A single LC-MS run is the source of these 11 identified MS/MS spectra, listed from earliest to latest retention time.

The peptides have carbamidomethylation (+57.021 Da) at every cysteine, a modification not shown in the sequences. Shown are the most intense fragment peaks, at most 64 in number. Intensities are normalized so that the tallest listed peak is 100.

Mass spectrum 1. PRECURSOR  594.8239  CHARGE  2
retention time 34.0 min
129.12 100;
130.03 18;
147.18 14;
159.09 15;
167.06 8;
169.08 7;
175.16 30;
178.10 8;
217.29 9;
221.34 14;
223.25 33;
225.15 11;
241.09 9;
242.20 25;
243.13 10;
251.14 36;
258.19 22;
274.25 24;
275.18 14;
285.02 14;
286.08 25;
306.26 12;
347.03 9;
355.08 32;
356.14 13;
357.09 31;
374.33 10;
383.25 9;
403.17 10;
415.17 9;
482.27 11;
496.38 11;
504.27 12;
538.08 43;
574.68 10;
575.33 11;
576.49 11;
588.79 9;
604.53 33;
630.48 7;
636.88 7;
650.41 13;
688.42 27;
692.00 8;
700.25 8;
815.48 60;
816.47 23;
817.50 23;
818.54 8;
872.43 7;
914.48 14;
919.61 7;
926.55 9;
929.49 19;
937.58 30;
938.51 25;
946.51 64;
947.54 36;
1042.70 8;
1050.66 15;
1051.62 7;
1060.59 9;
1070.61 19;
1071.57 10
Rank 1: KMIADAGIDVR, 90%; RLPEGFDVQK, 5%
More than one peptide fits the precursor and some of the fragments.
PTMs: none
Monoisotopic mass: 1187.6332 Da
Cleavages seen: 4 of 10
Peak identities, taking the likeliest candidate:
175.16  y1
242.20  b2-18
274.25  y2
929.49  y9
1060.59  y10
1042.70  y10-18

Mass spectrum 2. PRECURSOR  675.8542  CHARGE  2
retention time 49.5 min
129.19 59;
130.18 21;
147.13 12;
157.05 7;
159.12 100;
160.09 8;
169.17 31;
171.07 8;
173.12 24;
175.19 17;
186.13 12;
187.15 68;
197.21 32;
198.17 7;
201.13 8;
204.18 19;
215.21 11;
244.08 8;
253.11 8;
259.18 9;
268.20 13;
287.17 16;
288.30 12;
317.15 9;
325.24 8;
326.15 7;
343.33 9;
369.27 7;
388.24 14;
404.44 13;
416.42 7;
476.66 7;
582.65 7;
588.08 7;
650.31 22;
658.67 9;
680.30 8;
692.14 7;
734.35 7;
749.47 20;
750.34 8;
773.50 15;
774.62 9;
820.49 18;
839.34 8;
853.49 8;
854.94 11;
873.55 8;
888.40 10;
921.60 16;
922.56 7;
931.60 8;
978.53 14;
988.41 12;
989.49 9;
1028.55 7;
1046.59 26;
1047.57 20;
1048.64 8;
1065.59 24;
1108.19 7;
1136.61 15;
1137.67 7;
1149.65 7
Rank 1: LTASGTAVFDNVR, 99%
PTMs: none
Monoisotopic mass: 1349.6939 Da
Cleavages seen: 9 of 12
Peak identities:
187.15  a2
197.21  b2-18
1065.59  y10
650.31  y5
749.47  y6
820.49  y7
175.19  y1
921.60  y8
1136.61  y11
388.24  y3
978.53  y9
268.20  b3-18
215.21  b2
750.34  y6 isotope
922.56  y8 isotope
1137.67  y11 isotope

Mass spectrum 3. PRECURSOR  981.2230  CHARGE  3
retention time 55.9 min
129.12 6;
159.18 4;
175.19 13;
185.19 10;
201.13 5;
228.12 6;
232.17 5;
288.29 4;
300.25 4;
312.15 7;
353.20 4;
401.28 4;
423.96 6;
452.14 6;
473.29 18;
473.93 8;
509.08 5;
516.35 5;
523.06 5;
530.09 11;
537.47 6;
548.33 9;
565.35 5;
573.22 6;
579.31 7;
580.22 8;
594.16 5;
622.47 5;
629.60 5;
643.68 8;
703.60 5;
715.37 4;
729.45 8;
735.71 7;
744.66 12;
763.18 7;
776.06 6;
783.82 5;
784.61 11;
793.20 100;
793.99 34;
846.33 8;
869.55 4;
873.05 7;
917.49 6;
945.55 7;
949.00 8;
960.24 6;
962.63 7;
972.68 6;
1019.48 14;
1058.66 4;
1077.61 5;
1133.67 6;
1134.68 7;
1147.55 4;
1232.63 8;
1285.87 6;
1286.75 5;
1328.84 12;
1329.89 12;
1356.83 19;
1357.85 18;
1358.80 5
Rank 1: YKRGELVVIVAGAPPGTVGSTNLIHVHR picked at isotope +1, 90%
PTMs: none
Monoisotopic mass: 2939.6457 Da
Cleavages seen: 12 of 27
Peak identities:
793.20  y15(2+)
1356.83  b13
473.29  b8(2+)
1357.85  b13 isotope
175.19  y1
1328.84  a13
744.66  y14(2+)
530.09  b9(2+)
548.33  y4
729.45  b6-18
643.68  b12(2+)
1232.63  y11
312.15  y2
945.55  b8
579.31  b10(2+)
1133.67  y10
776.06  b15(2+)
1285.87  b12
1286.75  b12 isotope
1058.66  b9

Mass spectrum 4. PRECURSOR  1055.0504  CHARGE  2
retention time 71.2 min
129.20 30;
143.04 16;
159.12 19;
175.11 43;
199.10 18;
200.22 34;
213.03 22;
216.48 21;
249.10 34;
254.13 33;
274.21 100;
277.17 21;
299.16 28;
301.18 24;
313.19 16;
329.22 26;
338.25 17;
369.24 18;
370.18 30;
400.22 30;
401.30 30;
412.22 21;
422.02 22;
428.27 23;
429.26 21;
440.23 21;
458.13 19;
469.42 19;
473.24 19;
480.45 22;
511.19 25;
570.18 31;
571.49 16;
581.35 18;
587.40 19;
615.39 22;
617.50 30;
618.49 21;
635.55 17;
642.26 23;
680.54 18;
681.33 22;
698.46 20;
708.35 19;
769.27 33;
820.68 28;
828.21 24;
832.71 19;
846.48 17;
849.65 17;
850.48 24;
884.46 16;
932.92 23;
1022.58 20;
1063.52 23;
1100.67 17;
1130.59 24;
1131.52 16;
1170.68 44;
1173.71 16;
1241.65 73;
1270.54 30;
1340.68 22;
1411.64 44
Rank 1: AQTGVAAVAVADPAAAEAVGDVR, 90%
PTMs: none
Monoisotopic mass: 2108.0862 Da
Cleavages seen: 8 of 22
Peak identities:
274.21  y2
1241.65  y13
1170.68  y12
1411.64  y15
175.11  y1
200.22  b2
769.27  b9
511.19  b6-17
850.48  b10-18
301.18  b3
428.27  y4-18
1340.68  y14
681.33  b8-17
440.23  b5-17
698.46  b8
581.35  b7-18
680.54  b8-18
571.49  a7

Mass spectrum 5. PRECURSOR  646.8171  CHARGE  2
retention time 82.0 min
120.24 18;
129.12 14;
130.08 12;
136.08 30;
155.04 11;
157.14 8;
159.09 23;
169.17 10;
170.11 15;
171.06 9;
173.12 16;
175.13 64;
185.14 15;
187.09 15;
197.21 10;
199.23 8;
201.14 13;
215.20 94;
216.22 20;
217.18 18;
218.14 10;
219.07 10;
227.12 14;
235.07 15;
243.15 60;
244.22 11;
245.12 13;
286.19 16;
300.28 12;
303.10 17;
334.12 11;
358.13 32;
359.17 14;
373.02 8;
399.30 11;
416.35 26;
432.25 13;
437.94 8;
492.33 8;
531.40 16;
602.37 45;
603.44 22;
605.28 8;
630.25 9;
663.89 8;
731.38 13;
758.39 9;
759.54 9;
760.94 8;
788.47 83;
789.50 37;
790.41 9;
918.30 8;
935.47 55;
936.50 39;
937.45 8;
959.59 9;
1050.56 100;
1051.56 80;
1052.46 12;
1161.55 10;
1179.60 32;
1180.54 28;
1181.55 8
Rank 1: IEDFGEWLQR, 99%
PTMs: none
Monoisotopic mass: 1291.6197 Da
Cleavages seen: 9 of 9
Peak identities:
1050.56  y8
215.20  a2
788.47  y6
1051.56  y8 isotope
175.13  y1
243.15  b2
935.47  y7
602.37  y4
936.50  y7 isotope
789.50  y6 isotope
358.13  b3
1179.60  y9
1180.54  y9 isotope
416.35  y3
159.09  immonium W
603.44  y4 isotope
120.24  immonium F
303.10  y2
286.19  y2-17
731.38  y5
399.30  y3-17
1161.55  y9-18
157.14  y1-18

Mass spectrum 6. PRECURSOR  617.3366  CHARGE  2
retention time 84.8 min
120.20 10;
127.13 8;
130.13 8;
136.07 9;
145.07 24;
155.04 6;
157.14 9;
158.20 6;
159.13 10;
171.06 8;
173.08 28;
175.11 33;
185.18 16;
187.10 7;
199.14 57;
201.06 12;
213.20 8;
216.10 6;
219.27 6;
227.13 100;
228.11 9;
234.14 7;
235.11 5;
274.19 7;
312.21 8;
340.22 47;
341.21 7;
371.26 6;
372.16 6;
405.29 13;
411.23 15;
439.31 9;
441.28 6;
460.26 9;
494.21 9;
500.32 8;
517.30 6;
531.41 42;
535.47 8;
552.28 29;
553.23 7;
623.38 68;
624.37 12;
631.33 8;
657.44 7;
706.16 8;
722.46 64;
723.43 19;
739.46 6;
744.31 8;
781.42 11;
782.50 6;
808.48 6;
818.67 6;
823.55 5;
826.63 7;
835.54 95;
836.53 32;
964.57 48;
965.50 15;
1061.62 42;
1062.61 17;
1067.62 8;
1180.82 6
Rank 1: ATPELVAFMVR, 99%
PTMs: none
Monoisotopic mass: 1232.6587 Da
Cleavages seen: 9 of 10
Peak identities:
835.54  y7
623.38  y5
722.46  y6
964.57  y8
1061.62  y9
531.41  y9(2+)
175.11  y1
836.53  y7 isotope
552.28  y4
173.08  b2
145.07  a2
723.43  y6 isotope
1062.61  y9 isotope
965.50  y8 isotope
405.29  y3
624.37  y5 isotope
120.20  immonium F
157.14  y1-18
494.21  b5-18
312.21  y5(2+)
553.23  y4 isotope
274.19  y2
371.26  a4
155.04  b2-18

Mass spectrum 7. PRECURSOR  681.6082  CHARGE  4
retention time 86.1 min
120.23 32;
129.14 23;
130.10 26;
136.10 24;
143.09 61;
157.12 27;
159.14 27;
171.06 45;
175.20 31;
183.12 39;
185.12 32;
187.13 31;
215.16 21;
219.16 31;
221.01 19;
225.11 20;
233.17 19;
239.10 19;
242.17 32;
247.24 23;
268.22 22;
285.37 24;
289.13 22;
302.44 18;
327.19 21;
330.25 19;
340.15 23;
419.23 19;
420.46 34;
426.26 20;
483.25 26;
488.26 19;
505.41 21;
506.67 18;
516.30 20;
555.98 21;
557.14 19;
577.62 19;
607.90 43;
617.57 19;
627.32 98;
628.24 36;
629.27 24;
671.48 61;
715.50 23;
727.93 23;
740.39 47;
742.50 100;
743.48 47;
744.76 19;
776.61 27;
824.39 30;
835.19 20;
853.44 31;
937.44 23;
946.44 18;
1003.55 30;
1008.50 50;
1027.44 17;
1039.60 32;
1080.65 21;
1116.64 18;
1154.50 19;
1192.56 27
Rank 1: KGLSEGGIPIGAALFSADGELLGSGHNR, 99%
PTMs: none
Monoisotopic mass: 2722.4038 Da
Cleavages seen: 13 of 27
Peak identities:
742.50  b8
627.32  y6
740.39  y7
743.48  b8 isotope
628.24  y6 isotope
420.46  b9(2+)
1039.60  y10
242.17  y4(2+)
120.23  immonium F
853.44  y8
175.20  y1
157.12  y1-18
776.61  b17-18(2+)
483.25  y4
289.13  y2
505.41  b11(2+)
1080.65  b12
426.26  y3
1154.50  y11

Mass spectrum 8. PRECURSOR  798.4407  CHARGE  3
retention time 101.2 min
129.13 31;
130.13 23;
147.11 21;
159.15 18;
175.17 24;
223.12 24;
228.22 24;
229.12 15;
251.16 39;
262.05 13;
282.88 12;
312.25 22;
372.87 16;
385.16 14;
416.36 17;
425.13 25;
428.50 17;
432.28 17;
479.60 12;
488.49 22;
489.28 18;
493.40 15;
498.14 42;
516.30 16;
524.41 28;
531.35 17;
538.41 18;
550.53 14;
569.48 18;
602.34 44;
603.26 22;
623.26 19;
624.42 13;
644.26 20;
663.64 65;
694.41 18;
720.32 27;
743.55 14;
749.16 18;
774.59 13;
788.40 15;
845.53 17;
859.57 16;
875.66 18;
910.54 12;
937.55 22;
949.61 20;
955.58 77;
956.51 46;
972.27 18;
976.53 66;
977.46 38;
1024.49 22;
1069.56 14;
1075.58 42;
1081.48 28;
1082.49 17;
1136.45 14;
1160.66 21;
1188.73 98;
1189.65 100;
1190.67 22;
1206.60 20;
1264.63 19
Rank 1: RLLDEYADVIHLPVDIVVADK, 99%
PTMs: none
Monoisotopic mass: 2392.3002 Da
Cleavages seen: 10 of 20
Peak identities:
1188.73  b10
955.58  y9
976.53  b8
663.64  b11(2+)
956.51  y9 isotope
1075.58  b9
977.46  b8 isotope
129.13  a1 or y1-18
937.55  y9-18
147.11  y1
875.66  b15(2+)
538.41  b9(2+)
432.28  y4
531.35  y5
262.05  y2

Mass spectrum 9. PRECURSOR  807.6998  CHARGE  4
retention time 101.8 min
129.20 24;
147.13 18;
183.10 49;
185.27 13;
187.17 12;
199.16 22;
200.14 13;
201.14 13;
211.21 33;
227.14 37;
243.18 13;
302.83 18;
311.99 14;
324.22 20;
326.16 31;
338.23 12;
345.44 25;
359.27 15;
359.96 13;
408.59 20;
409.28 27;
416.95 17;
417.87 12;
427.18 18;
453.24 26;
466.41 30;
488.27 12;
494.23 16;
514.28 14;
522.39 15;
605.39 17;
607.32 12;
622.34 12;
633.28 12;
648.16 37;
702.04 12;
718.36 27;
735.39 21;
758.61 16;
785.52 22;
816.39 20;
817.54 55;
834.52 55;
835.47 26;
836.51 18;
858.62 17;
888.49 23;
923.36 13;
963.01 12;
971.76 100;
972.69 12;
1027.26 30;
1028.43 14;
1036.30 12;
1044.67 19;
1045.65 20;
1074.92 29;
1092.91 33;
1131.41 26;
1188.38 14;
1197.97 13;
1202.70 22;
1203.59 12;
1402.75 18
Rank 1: QVLSHGLVPIIEPEVTISIADKAEAEDLLK, 99%
PTMs: none
Monoisotopic mass: 3226.7701 Da
Cleavages seen: 17 of 29
Peak identities:
971.76  y18(2+)
834.52  b8
817.54  y7
648.16  y18(3+)
211.21  b2-17
1092.91  y20(2+)
466.41  b9(2+)
718.36  b7-17
835.47  b8 isotope
129.20  y1-18
888.49  y8
1202.70  y11
735.39  b7
324.22  b3-17
1044.67  b10
1402.75  y13
147.13  y1
858.62  y16(2+)
605.39  b6-17
758.61  y14(2+)
311.99  b6(2+)
923.36  y17(2+)
243.18  y2-17
1203.59  y11 isotope
1036.30  y19(2+)
702.04  y13(2+)
622.34  b6
187.17  y3(2+)
488.27  y4

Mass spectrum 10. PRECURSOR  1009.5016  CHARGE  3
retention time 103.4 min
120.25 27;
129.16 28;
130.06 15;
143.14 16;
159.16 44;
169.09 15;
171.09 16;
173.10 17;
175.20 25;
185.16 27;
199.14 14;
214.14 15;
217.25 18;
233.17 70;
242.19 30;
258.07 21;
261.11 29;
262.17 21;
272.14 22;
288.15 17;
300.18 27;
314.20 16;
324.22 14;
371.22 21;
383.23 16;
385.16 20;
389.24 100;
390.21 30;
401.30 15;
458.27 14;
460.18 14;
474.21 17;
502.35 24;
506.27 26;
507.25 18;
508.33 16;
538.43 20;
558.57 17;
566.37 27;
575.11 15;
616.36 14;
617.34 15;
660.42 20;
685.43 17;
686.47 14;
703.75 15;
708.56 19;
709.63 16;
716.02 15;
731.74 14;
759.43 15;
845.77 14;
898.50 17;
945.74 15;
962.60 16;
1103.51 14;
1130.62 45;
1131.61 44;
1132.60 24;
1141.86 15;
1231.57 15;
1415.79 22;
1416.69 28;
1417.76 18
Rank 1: FLQLWAEGSM(ox)TIAM(ox)PSTPANYFHLLR, 99%
PTMs: oxidation on M10 and oxidation on M14
Monoisotopic mass: 3025.4830 Da
Cleavages seen: 13 of 25
Peak identities:
389.24  b3
233.17  a2
1130.62  y9
159.16  immonium W
390.21  b3 isotope
261.11  b2
175.20  y1
502.35  b4
1415.79  y12
371.22  b3-18
538.43  y4
708.56  y12(2+)
288.15  y2
685.43  y5
898.50  b16(2+)
962.60  y7
759.43  b6
401.30  y3
1231.57  y10
616.36  y10(2+)

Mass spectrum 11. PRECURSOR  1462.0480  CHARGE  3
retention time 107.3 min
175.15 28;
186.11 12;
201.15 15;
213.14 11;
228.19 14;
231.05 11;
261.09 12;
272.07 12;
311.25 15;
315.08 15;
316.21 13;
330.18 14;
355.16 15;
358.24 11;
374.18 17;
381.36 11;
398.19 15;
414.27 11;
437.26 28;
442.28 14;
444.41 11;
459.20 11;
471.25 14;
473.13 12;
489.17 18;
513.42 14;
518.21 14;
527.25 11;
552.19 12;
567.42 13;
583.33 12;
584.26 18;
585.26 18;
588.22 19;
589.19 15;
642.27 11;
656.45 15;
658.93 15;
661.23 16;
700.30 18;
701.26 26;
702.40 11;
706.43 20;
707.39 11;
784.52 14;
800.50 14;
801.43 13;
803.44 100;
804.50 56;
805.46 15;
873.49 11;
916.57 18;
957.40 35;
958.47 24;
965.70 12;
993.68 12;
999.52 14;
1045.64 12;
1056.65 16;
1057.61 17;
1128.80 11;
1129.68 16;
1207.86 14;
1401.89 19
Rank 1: IVDDEEVKAELAAAEPYQEWLEQGLFHLDELPPGDYVR, 90%
PTMs: none
Monoisotopic mass: 4383.1223 Da
Cleavages seen: 11 of 37
Peak identities:
803.44  y7
804.50  y7 isotope
175.15  y1
437.26  y3
701.26  b6
706.43  y6
916.57  y8
999.52  b9
800.50  b7
1045.64  y9
552.19  y4
213.14  b2
707.39  y6 isotope
702.40  b6 isotope

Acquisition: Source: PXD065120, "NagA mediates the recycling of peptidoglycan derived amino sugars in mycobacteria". The sample is from Mycolicibacterium smegmatis. Experimental condition: material: whole cells; medium: Middlebrook 7H9; time: mid-exponential phase (OD600 0.8); genotype: wild type. Protein cleavage by trypsin. Spectra were acquired on Orbitrap Fusion. Expect fragment mass errors of up to 0.5 m/z.